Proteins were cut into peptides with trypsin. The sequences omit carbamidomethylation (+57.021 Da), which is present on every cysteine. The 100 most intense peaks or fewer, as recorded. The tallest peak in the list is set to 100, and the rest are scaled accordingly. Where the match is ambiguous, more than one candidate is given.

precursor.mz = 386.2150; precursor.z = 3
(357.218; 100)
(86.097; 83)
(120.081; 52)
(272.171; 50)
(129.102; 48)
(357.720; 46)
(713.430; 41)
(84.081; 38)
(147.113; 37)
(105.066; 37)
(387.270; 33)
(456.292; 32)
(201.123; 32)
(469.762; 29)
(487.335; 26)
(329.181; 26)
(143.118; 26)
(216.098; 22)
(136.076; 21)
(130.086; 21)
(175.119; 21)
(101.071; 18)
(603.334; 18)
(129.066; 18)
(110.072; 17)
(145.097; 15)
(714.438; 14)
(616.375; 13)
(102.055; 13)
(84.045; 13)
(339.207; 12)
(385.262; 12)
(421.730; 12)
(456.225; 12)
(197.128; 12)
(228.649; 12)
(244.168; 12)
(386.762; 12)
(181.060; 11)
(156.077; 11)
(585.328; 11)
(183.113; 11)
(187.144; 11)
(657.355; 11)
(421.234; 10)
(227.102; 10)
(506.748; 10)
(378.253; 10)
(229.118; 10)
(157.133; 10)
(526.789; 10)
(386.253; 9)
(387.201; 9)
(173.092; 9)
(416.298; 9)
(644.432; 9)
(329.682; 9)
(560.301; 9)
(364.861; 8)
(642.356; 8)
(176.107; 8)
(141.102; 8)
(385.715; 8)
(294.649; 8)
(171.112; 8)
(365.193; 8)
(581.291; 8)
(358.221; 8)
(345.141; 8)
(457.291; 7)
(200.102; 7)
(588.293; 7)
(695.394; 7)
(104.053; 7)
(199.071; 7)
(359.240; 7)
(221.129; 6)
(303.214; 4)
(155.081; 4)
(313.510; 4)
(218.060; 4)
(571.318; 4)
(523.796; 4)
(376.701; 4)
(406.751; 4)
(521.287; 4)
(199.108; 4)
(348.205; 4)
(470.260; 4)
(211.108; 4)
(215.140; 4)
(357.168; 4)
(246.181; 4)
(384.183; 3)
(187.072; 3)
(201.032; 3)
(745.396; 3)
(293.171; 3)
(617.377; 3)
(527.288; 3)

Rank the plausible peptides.
SQEVPEAIRK, probability 99%

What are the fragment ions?
357.218 y6^2+ | 86.097 immonium L/I | 129.102 y1-H2O | 357.720 y6^2+ M+1 | 713.430 y6 | 84.081 immonium K-NH3 | 147.113 y1 | 487.335 y4 | 216.098 b2 | 130.086 y1-NH3 | 101.071 immonium Q | 714.438 y6 M+1 | 616.375 y5 | 102.055 immonium E | 84.045 immonium E-H2O | 244.168 y4^2+ | 526.789 y9-NH3^2+ | 416.298 y3 | 358.221 y6^2+ M+2 | 345.141 b3 | 199.071 b2-NH3 | 303.214 y2 | 406.751 y7^2+ | 617.377 y5 M+1 | 527.288 y9-NH3^2+ M+1

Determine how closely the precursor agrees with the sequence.
The error is -1.4 ppm relative to the theoretical m/z of 386.2155.